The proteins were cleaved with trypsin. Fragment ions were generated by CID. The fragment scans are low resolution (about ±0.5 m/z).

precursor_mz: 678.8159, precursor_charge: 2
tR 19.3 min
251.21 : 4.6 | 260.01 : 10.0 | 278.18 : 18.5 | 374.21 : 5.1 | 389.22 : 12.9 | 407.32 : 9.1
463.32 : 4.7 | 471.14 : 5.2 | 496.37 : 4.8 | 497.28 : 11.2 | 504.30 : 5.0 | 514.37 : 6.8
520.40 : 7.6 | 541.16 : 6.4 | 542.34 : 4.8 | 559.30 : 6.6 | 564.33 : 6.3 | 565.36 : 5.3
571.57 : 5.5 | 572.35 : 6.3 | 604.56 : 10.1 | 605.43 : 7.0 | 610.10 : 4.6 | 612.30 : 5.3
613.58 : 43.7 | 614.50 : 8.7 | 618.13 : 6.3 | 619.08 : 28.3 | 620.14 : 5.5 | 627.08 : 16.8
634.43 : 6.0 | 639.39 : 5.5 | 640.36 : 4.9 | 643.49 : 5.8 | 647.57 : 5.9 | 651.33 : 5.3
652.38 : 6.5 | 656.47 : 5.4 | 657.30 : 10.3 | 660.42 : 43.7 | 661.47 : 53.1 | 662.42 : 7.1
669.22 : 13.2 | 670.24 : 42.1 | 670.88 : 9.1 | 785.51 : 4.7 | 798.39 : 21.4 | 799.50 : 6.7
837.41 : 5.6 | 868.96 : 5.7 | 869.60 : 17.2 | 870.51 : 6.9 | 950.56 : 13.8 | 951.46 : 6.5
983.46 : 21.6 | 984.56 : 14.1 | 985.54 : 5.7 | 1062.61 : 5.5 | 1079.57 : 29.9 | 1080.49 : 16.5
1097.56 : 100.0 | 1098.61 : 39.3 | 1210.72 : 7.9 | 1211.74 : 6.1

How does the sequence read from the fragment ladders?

The precursor ion at m/z 678.8159 carries charge 2+, so its neutral mass is 1355.617 Da.

y fragments, read from the C-terminus, starting with one water and one proton (19.018):
y2 278.18: +259.16 = perhaps C(+57.02) + V, or K/Q + M (order unknown)
y3 407.32: +129.14 = E
y4 520.40: +113.08 = L/I
y6 798.39: +277.99 = perhaps D + Y, or F + M, or M + M(+15.99) (order unknown)
y7 869.60: +71.21 = A
y8 983.46: +113.86 = N
y9 1097.56: +114.10 = N
The whole peptide (MH+) lies 259.06 above the last y ion, matching perhaps C(+57.02) + V, or K/Q + M (order unknown)

b ions in order from the N-terminus, measured from a proton (1.007):
b2 260.01: +259.00 = perhaps C(+57.02) + V, or K/Q + M (order unknown)
b3 374.21: +114.20 = N
b5 559.30: +185.09 = perhaps A + N, or G + K/Q (order unknown)
b7 837.41: +278.11 = perhaps D + Y, or F + M, or M + M(+15.99) (order unknown)
b8 950.56: +113.15 = L/I
b9 1079.57: +129.01 = E
b10 1210.72: +131.15 = M
From the last b ion to the whole peptide (MH+ - H2O): 127.89 = K/Q

These steps get as far as [259.00 Da]NNA[278.11 Da]LEM(K/Q), leaving the gaps open. Leu and Ile weigh the same, so both are written L.

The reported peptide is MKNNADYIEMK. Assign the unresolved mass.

259.00 = MK (calculated 259.135)
278.11 = DY (calculated 278.090)
The whole peptide comes to 1355.621 Da, against 1355.617 measured.

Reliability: 0.99
Fragment annotation:
b(2) 260.01
y(2) 278.18
b(3) 374.21
y(3)-18 389.22
y(3) 407.32
b(4)-17 471.14
y(4) 520.40
b(5) 559.30
y(10)-18^2 604.56
y(10)^2 613.58
b(6)-18 656.47
b(6)-17 657.30
parent-18^2 670.24
y(6) 798.39
y(6)+i 799.50
b(7) 837.41
y(7) 869.60
y(7)+i 870.51
b(8) 950.56
b(8)+i 951.46
y(8) 983.46
y(8)+i 984.56
b(9)-17 1062.61
b(9) 1079.57
b(9)+i 1080.49
y(9) 1097.56
y(9)+i 1098.61
b(10) 1210.72
b(10)+i 1211.74